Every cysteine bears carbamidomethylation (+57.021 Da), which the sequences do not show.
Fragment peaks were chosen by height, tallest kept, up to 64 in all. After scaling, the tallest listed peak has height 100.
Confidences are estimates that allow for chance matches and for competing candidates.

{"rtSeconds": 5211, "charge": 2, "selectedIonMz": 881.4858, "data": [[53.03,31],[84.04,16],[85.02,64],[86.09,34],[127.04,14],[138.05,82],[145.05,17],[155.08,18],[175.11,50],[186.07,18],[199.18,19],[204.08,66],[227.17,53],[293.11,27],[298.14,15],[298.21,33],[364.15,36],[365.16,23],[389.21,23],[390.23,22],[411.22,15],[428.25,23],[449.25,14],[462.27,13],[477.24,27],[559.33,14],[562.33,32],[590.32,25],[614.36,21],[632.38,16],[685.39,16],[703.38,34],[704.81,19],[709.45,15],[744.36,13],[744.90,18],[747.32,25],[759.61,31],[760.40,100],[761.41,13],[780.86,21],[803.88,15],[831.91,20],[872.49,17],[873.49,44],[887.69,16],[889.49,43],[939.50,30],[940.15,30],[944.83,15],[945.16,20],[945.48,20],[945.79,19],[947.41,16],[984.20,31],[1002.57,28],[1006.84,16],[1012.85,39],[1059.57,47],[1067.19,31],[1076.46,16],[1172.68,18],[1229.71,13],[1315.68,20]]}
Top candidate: IIAEYIWIGGSGLDVR
Conf.: 95%
Could also be: IIAEYIWIGGSGIDVR - 5%
These differ only by I and L, which have the same mass.
Bond coverage: 8 of 15
Neutral mass: 1760.957 Da
Residues whose order the peaks leave open: E4-Y5, I6-W7, G10-S11, G12-L13, D14-R16
Labelled peaks, assuming the first: 389.21 is y3, 559.33 is y5, 703.38 is y7, 760.40 is y8, 873.49 is y9, 227.17 is b2, 298.21 is b3, 590.32 is b5, 889.49 is b7, 1002.57 is b8, 1059.57 is b9, 685.39 is b6-H2O, 199.18 is a2, 872.49 is precursor-H2O²⁺

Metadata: The analysed material came from Morus alba. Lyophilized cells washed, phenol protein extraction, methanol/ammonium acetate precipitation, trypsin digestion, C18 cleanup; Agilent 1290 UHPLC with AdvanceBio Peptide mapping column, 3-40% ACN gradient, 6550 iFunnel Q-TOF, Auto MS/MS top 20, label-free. Recorded for this sample: material: suspension culture cells; extract: total protein, phenol extraction, tryptic digest; treatment: control (unelicited); time: 24 h. Peptides were produced with trypsin as the protease. For these measurements the instrument was 6550 iFunnel Q-TOF LC/MS and fragmentation was done by CID.